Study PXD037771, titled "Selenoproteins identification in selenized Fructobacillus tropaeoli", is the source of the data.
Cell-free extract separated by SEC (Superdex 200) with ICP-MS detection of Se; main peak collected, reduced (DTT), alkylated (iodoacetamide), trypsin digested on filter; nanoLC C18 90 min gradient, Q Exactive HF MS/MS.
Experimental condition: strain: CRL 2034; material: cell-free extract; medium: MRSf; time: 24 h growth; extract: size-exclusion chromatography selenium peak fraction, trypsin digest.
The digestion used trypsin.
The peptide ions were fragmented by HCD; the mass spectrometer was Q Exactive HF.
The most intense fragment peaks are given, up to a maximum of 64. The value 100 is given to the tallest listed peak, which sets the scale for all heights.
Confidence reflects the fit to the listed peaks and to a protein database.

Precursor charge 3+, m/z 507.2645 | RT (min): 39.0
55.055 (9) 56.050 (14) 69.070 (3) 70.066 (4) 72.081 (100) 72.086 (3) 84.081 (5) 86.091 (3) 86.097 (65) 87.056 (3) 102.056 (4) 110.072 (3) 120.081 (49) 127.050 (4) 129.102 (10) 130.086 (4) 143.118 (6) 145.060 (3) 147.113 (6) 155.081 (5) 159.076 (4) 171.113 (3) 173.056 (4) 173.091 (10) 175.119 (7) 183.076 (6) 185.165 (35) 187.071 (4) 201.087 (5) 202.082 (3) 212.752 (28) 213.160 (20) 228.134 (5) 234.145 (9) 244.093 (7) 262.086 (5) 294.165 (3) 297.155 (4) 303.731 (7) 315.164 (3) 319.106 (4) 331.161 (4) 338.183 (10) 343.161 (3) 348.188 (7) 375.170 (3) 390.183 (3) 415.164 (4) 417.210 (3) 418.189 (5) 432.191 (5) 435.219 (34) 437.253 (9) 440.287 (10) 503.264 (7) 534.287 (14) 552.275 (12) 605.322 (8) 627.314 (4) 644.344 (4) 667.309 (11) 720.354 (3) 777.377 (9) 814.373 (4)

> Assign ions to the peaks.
{"147.11": "y1", "234.15": "y2", "348.19": "y3", "435.22": "y4", "534.29": "y5", "605.32": "y6", "720.35": "y7", "777.38": "y8", "213.16": "b2", "440.29": "b4", "644.34": "b6", "129.10": "y1-H2O", "130.09": "y1-NH3", "331.16": "y3-NH3", "417.21": "y4-H2O", "418.19": "y4-NH3", "627.31": "b6-NH3", "185.17": "a2", "143.12": "int AV-CO", "145.06": "int GD-CO", "159.08": "int DA-CO", "171.11": "int AV", "173.06": "int GD", "187.07": "int DA", "202.08": "int SN", "228.13": "int LN", "244.09": "int GDA", "262.09": "int NM(ox)", "319.11": "int NM(ox)G", "343.16": "int VGDA", "375.17": "int LNM(ox)", "432.19": "int LNM(ox)G", "72.08": "imm(V)", "84.08": "imm(K-NH3)", "86.10": "imm(L/I)", "87.06": "imm(N)"}

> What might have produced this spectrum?
IVLNM(ox)GVGDAVSNSK (0.99)
Likely also present: EAFDDVYR/2 at m/z 507.73, with y1 175.12, b2 201.09, y2 338.18, y3 437.25, y4 552.28, y5 667.31, y6 814.37